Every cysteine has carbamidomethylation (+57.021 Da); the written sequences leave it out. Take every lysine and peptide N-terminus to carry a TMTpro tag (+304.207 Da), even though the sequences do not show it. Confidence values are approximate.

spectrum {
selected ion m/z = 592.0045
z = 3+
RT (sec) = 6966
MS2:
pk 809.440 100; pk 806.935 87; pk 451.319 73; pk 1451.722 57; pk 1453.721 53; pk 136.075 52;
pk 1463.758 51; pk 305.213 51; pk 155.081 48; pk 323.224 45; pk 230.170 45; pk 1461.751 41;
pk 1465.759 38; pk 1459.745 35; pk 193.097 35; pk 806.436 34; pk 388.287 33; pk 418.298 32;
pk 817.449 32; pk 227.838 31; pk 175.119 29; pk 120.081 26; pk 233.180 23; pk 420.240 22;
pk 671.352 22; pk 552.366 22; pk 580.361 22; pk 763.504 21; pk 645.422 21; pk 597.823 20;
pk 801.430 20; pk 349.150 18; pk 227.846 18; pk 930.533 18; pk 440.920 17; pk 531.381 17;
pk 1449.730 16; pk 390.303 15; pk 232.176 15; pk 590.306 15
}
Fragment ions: 451.319 (y1), 136.075 (imm(Y)), 305.213 (whole tag), 418.298 (b1), 580.361 (y2), 645.422 (b3), 597.823 (b7++), 531.381 (b2), 390.303 (a1)
Assignment: IINYRDDEK
Certainty: firm
Elemental formula: C66[13C]14H130N16[15N]4O24 | Monoisotopic mass: 1772.9918 Da | Precursor mass error: -0.1 ppm | Share of listed intensity explained: 22% | Bond coverage: 5 of 8 | Source protein: Ubiquitin carboxyl-terminal hydrolase 7 (USP7, Q93009) | Residues: 140-148 | Species: Homo sapiens | Order not fixed by the main ion series: Y4-D7

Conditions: Organism of origin: Homo sapiens. Conditions of this sample: method: TMTpro 18-plex, Orbitrap HCD MS2. Digest: trypsin. The peptide ions were fragmented by HCD.